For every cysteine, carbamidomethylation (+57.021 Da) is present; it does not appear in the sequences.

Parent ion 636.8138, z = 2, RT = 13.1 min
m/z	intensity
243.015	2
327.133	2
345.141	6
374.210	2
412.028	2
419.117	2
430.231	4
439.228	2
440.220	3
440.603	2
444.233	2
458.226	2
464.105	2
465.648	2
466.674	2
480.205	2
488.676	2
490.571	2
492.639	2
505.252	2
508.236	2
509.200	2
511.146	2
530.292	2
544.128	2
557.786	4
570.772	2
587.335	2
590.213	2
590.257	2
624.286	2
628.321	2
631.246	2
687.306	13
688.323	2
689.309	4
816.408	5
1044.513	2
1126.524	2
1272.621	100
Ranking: {"GTADIKPPACDK": 0.99}
PTMs: only the fixed ones | Elemental formula: C53H89N15O19S | Mass error: -3.9 ppm | Explained intensity: 70% | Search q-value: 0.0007 | Source protein: Disulfide bond formation protein B (CCNA_02279, A0A0H3CBN9) | Precursor neutral mass: 1271.613 Da | Order not shown by the fragments: G1-T2, A3-D4, P8-D11
Peak assignments: {"590.257": "y_5+", "687.306": "y_6+ +P", "557.786": "y_10++", "345.141": "b_4+", "458.226": "b_5+ +I", "1126.524": "b_11+", "327.133": "b_4-H2O+", "440.220": "b_5-H2O+", "430.231": "a_5+", "1272.621": "p+"}

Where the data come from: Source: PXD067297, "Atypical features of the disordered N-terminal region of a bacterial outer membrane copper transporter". The sample analysed here came from Caulobacter vibrioides NA1000. Recorded for this sample: strain: NA1000; medium: PYE. The protease here was trypsin. Analysis was carried out on timsTOF Pro.